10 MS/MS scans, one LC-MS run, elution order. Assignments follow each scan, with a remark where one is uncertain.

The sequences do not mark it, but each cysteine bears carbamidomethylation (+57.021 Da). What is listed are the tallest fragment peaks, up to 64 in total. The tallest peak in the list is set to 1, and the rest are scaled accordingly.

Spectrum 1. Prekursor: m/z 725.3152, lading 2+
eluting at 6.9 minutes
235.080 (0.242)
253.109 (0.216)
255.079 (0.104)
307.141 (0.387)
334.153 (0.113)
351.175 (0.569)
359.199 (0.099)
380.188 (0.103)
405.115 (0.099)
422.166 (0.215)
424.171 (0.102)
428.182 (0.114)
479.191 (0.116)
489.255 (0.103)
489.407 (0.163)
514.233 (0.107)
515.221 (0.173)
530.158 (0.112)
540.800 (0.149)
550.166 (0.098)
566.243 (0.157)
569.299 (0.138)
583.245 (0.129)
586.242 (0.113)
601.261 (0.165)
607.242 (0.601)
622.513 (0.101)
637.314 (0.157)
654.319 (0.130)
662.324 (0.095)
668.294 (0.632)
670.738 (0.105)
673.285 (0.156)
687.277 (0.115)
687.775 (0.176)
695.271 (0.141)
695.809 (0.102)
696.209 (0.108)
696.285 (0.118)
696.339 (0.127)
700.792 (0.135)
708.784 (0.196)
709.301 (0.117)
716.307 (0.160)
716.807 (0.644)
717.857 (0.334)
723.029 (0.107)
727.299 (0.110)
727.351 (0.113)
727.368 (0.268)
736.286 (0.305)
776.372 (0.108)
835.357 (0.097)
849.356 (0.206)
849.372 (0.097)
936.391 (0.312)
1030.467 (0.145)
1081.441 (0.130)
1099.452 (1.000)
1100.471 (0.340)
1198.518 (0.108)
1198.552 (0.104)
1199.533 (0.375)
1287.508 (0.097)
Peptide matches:
* NHVYSLEGQDCK	firm, 99%
Marked peaks: 1099.45 = y9+, 716.81 = precursor-NH3++, 668.29 = y11++, 607.24 = y5+, 351.18 = b3+, 307.14 = y2+, 936.39 = y8+, 736.29 = y6+, 235.08 = b2-NH3+, 422.17 = y3+, 601.26 = b5+, 716.31 = precursor-H2O++, 1081.44 = y9-H2O+, 583.25 = b5-H2O+, 696.34 = b6-H2O+, 334.15 = b3-NH3+, 514.23 = b4+, 1198.55 = y10+, 849.37 = y7+

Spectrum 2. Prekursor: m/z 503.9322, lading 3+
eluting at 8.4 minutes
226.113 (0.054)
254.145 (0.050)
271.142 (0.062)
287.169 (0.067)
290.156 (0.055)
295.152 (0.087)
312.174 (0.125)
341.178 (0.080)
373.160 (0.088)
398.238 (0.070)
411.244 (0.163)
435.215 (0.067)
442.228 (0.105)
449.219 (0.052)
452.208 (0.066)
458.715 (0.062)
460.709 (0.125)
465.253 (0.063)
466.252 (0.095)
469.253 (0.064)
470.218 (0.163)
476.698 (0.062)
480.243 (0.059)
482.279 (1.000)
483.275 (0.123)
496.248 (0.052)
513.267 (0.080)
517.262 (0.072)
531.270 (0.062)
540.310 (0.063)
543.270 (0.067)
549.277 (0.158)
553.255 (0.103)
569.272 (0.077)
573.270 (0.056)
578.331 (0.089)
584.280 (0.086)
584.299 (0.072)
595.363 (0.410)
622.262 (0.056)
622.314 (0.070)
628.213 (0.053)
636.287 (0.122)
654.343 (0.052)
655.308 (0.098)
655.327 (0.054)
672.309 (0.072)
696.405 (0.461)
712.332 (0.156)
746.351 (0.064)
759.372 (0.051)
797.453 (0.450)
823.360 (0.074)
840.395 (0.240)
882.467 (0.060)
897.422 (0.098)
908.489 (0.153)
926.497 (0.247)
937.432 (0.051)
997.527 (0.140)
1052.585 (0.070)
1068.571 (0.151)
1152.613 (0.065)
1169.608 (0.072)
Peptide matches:
* DKPTAAETTLAVHR	firm, 99%
Marked peaks: 482.28 = y4+, 696.41 = y6+, 797.45 = y7+, 595.36 = y5+, 926.50 = y8+, 470.22 = int PTAAE, 411.24 = y3+, 908.49 = y8-H2O+, 1068.57 = y10+, 997.53 = y9+, 312.17 = y2+, 442.23 = b4+, 897.42 = b9-H2O+, 578.33 = y5-NH3+, 295.15 = y2-NH3+, 341.18 = b3+, 513.27 = b5+, 1169.61 = y11+, 584.30 = b6+, 398.24 = int KPTA, 1152.61 = y11-NH3+, 465.25 = y4-NH3+, 226.11 = b2-H2O+, 449.22 = b9-H2O++

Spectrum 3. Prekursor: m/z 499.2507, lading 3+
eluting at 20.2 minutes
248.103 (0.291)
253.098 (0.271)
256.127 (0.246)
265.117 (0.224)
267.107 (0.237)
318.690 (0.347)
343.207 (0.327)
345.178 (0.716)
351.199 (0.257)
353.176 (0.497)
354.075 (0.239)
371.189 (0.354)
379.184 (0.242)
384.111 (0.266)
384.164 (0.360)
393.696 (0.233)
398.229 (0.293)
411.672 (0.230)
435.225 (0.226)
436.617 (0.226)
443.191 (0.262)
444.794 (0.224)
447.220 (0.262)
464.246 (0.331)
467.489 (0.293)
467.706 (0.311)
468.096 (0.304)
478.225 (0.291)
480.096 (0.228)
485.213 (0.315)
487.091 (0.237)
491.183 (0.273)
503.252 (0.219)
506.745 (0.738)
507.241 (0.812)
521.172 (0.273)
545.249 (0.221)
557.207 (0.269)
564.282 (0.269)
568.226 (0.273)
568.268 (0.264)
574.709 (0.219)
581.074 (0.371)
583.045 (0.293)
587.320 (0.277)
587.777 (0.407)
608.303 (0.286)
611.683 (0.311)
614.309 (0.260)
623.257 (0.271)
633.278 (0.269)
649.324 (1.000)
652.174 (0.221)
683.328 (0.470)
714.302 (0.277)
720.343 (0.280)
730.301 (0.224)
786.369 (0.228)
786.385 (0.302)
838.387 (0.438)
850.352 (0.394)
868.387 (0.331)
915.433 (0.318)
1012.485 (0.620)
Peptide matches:
* LQELPEHWTNTK	good, 90%
Marked peaks: 649.32 = y5+, 506.75 = y8++, 345.18 = y3-NH3+, 1012.49 = y8+, 353.18 = b3-H2O+, 683.33 = y11-NH3++, 371.19 = b3+, 915.43 = y7+, 786.39 = y6+, 393.70 = y6++

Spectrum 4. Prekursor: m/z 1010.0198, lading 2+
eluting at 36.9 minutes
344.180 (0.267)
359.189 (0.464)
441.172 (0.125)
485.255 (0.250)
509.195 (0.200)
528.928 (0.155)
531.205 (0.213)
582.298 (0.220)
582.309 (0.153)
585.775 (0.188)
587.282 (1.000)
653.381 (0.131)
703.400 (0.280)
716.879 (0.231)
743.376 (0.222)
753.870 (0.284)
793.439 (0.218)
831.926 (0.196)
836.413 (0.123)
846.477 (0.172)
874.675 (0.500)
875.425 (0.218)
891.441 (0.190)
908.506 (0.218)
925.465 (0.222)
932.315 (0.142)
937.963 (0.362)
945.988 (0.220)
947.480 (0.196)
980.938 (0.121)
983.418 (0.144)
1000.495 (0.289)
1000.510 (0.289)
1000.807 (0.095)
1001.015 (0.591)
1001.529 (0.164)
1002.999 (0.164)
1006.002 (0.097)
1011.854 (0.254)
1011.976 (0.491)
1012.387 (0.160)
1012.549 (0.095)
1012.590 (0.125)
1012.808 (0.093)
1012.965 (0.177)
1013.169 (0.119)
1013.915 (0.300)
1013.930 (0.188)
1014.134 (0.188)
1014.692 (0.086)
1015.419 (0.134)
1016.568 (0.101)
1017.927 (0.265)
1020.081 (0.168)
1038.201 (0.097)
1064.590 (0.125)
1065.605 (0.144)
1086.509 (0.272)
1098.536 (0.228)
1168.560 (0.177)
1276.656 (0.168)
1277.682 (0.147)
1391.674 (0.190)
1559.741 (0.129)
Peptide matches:
* AVVLMSHLGRPDGVPMPDK	good, 90%
Marked peaks: 587.28 = y5+, 1001.02 = precursor-H2O++, 359.19 = y3+, 716.88 = b14++, 743.38 = y7+, 875.43 = y16++, 908.51 = b9+, 1168.56 = y11+, 1276.66 = b12+, 1001.53 = precursor-NH3++, 441.17 = int PMPD, 1064.59 = b10+

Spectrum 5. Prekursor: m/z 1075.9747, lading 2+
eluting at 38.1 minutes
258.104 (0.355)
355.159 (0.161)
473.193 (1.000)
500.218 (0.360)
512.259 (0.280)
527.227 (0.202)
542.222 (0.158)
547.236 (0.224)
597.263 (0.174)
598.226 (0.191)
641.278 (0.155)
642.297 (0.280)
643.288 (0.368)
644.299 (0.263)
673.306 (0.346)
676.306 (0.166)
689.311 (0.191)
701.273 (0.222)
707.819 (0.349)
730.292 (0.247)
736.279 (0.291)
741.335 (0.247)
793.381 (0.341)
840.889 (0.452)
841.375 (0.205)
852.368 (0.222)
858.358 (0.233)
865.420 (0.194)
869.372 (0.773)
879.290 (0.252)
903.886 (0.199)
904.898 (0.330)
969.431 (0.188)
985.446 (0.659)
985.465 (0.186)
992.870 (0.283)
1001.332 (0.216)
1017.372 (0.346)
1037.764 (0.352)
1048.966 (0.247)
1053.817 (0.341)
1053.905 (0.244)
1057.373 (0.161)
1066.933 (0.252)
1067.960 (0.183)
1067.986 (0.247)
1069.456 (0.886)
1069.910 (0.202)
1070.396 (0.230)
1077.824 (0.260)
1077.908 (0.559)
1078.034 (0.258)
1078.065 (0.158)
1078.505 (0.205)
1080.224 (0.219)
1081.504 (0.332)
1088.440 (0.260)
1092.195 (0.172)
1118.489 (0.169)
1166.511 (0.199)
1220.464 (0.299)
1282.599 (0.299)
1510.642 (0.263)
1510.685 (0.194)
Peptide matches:
* GGTQEPAPMPAEPFDNTTYK	good, 90%
Marked peaks: 473.19 = b5+, 869.37 = b9+, 1282.60 = y11+, 512.26 = y4+, 741.34 = y6+, 852.37 = b9-NH3+, 1166.51 = b12+, 1510.69 = y13+, 985.47 = y8+, 641.28 = b7+

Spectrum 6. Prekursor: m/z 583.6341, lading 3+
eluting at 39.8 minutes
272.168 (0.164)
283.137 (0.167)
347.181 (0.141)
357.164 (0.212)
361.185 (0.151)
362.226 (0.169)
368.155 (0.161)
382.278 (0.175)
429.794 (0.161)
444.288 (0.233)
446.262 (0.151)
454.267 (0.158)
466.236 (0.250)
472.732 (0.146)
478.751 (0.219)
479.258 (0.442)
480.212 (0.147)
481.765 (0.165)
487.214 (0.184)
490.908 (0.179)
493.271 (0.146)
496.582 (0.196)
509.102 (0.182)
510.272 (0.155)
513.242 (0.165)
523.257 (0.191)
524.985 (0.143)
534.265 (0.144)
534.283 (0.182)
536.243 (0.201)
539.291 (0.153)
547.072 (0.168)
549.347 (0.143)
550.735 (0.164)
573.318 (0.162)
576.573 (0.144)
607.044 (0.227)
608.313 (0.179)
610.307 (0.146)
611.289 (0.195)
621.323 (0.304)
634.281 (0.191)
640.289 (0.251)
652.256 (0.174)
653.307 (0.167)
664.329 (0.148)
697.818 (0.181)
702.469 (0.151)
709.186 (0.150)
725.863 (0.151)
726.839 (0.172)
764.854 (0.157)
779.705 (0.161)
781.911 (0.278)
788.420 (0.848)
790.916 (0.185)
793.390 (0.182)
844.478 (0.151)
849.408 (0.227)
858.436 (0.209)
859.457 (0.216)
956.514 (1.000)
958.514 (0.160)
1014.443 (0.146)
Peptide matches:
* WIEIHNPATNEVIGR	good, 90%
Marked peaks: 956.51 = y9+, 788.42 = y7+, 781.91 = y14++, 444.29 = y4+, 478.75 = y9++, 859.46 = y8+, 523.26 = b9-NH3++, 793.39 = b6+, 283.14 = int NPA, 653.31 = b11++, 472.73 = b8-NH3++, 493.27 = int IEIH

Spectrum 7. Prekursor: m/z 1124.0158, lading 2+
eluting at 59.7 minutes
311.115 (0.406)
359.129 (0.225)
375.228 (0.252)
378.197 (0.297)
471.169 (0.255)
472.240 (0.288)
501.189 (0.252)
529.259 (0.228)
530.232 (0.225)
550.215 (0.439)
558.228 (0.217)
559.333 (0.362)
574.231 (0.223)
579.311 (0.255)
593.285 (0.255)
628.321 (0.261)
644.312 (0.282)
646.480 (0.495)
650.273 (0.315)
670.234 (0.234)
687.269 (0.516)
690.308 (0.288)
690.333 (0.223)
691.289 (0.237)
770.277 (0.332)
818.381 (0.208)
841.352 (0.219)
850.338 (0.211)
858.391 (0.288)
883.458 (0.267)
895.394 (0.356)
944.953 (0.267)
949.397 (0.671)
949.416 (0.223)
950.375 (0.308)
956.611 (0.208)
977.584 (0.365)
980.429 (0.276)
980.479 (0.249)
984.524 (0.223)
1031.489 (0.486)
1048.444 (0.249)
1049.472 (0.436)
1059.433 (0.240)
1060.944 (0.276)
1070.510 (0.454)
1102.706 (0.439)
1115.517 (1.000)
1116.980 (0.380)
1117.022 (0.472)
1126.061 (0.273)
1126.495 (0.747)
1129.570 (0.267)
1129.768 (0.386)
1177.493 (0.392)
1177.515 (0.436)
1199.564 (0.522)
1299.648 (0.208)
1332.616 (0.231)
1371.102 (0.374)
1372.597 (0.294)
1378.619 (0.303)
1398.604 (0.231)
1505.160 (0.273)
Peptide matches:
* WGDAGAEYVVESTGVFTTTEK	good, 90%
Marked peaks: 1115.52 = precursor-NH3++, 949.40 = b9+, 1199.56 = y11+, 687.27 = b7+, 1070.51 = y10+, 1177.52 = b11+, 944.95 = y18++, 359.13 = b3+, 530.23 = a6+, 558.23 = b6+, 850.34 = b8+

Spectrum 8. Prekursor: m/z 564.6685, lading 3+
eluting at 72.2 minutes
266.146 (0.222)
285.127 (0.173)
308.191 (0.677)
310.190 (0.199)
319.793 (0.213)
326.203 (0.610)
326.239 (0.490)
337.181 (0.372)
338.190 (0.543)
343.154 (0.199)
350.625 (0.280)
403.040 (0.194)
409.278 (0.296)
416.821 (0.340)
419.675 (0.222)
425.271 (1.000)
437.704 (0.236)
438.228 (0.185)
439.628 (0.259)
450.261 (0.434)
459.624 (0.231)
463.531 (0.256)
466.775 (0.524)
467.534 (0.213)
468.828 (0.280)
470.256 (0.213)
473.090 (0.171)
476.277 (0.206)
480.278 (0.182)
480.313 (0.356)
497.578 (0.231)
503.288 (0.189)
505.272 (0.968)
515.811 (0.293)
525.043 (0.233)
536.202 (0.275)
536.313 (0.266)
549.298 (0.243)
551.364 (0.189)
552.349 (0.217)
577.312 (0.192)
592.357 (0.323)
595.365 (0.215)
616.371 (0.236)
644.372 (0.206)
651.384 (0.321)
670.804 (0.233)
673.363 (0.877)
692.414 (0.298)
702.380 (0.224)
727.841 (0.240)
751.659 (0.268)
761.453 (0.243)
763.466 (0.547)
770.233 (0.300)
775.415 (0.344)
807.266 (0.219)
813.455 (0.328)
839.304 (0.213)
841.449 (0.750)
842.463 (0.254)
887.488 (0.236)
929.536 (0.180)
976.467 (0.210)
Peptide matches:
* LVLTPPAAPAPAPAPPLV	tentative, 60%
Marked peaks: 425.27 = y4+, 763.47 = b8+, 326.24 = b3+, 409.28 = b4-H2O+, 761.45 = y8+, 929.54 = y10+

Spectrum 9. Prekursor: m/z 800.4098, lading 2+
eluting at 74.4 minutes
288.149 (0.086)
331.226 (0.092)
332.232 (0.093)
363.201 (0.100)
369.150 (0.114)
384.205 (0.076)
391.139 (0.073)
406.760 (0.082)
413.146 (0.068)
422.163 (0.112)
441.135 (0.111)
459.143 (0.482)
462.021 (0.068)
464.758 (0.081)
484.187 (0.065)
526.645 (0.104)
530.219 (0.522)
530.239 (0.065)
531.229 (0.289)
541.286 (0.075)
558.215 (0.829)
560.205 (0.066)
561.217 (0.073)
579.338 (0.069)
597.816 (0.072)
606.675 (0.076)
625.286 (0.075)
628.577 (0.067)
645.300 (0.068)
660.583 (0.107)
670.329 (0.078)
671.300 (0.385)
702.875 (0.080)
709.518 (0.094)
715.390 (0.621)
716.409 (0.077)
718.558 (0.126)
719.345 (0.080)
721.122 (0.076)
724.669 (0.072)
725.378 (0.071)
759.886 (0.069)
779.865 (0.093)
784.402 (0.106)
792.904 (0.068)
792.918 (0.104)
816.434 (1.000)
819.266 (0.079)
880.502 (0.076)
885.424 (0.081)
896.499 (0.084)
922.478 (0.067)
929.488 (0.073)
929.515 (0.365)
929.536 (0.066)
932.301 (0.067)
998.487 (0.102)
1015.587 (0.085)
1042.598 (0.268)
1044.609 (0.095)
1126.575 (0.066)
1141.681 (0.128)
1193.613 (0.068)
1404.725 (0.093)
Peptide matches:
* [Gln->pyro-Glu]-QMTDVLLTPATDALK	good, 90%
Marked peaks: 816.43 = y8+, 558.22 = b5+, 715.39 = y7+, 530.22 = a5+, 459.14 = b4+, 671.30 = b6+, 1042.60 = y10+, 1141.68 = y11+, 441.14 = b4-H2O+, 331.23 = y3+, 885.42 = b8+, 929.54 = y9+

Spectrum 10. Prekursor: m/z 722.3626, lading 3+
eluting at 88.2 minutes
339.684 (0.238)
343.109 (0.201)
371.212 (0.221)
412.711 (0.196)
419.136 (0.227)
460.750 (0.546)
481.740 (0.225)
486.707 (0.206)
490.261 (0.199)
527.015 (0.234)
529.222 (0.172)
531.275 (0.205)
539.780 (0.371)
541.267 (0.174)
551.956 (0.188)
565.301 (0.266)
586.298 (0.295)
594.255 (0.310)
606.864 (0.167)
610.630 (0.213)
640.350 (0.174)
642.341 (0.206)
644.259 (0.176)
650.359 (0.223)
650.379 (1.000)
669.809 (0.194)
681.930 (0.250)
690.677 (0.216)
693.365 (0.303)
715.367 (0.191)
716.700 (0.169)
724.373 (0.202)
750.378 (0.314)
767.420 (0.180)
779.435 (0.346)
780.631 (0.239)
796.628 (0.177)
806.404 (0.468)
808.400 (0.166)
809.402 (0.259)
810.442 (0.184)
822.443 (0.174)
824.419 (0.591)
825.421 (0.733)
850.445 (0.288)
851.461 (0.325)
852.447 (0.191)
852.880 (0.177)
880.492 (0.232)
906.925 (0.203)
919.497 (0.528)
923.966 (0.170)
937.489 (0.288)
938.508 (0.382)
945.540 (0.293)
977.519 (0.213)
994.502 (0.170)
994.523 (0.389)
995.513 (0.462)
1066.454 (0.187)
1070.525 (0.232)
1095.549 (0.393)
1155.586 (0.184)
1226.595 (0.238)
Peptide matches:
* NLHSVTGTLM[Oxidation]TDTQFVSAVK	tentative, 60%
Marked peaks: 650.38 = y6+, 1095.55 = y10+, 994.52 = y9+, 539.78 = y10-NH3++, 586.30 = b11++, 1070.53 = b10+, 716.70 = precursor-NH3+++

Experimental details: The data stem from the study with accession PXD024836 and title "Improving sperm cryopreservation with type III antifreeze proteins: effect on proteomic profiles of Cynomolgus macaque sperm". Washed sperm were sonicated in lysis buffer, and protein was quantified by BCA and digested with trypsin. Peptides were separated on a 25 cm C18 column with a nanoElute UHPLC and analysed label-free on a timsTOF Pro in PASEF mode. The peptides result from digestion with trypsin. Mass spectrometer: timsTOF Pro.